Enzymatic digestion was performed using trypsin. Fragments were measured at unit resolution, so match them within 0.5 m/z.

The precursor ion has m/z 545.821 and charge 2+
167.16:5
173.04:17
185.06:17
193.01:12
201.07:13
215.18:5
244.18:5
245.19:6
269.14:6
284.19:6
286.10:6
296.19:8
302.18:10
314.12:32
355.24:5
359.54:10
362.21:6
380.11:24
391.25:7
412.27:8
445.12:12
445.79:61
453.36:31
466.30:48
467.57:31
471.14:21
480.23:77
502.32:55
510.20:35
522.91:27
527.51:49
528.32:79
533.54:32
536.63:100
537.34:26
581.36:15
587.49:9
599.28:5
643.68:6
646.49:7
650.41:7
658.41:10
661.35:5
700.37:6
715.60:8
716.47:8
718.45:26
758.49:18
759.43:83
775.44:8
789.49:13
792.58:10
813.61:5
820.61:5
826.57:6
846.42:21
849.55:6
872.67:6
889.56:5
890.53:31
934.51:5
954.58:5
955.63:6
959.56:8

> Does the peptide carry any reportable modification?
Yes. Present: a heavy SILAC label on K6.

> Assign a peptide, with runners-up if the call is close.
{"SITAHK(+8)EAIL": 0.99}

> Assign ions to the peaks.
prec-H2O(2+) at 536.63 | b9(2+) at 480.23 | y8(2+) at 445.79 | y9(2+) at 502.32 | b5 at 510.20 | y8 at 890.53 | y6 at 718.45 | b8 at 846.42 | a2 at 173.04 | y5 at 581.36 | b2 at 201.07 | y7 at 789.49 | y4 at 445.12 | b3 at 302.18 | b9 at 959.56 | b7 at 775.44 | b6 at 646.49 | y6-H2O at 700.37 | b3-H2O at 284.19 | y2 at 245.19 | b4-H2O at 355.24

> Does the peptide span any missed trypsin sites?
Zero.